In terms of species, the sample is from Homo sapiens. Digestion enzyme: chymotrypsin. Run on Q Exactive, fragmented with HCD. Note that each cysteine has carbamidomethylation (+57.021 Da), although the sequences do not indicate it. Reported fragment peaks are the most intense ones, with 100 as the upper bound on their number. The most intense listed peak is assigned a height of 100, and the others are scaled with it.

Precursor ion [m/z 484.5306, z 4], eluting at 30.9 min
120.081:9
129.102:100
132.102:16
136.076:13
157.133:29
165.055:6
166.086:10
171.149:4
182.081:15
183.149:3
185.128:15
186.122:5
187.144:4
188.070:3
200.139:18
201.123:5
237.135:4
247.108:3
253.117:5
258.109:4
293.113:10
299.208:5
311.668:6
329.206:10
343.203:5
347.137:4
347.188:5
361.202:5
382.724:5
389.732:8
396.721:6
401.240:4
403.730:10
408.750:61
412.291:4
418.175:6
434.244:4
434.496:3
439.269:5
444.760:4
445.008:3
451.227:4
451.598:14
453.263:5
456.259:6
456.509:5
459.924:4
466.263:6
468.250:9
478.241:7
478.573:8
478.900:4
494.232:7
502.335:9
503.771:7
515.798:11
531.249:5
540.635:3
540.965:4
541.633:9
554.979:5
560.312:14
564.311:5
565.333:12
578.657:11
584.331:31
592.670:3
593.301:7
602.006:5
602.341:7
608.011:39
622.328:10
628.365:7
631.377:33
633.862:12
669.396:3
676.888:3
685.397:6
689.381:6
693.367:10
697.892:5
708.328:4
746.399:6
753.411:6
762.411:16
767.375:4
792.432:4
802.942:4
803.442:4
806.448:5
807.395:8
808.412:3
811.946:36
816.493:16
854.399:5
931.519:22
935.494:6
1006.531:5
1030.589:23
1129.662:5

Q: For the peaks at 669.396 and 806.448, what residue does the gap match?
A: The gap equals 137.052 and corresponds to histidine (H), which has a residue mass of 137.059.

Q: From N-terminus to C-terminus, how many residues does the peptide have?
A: It contains 17 residues.

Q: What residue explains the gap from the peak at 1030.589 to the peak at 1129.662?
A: A difference of 99.073 is observed; it matches valine (V), residue mass 99.068.

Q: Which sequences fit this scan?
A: IAKVEQHVVDGKERTLL (almost certain)

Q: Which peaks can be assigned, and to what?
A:
408.75 y7++
608.01 y16+++
811.95 y14++
631.38 y5
584.33 y15+++
157.13 a2
1030.59 y9
931.52 y8
200.14 internal AK
762.41 y13++
816.49 y7
132.10 y1
185.13 b2
560.31 b10++
565.33 y10++
633.86 y11++
515.80 y9++
403.73 b7++
541.63 y14+++
502.34 y4
494.23 internal VEQH
602.34 b16+++ 13C
466.26 y8++
689.38 y12-NH3++
456.26 y16++++
753.41 y13-H2O++
456.51 y16++++ 13C
806.45 b7
602.01 b16+++
186.12 internal GK
453.26 b8++
299.21 internal AKV
1129.66 y10
564.31 b15+++
697.89 y12++
803.44 y14-H2O++ 13C
237.14 internal HV
412.29 b4
802.94 y14-H2O++
451.23 internal HVVD
258.11 internal EQ
669.40 b6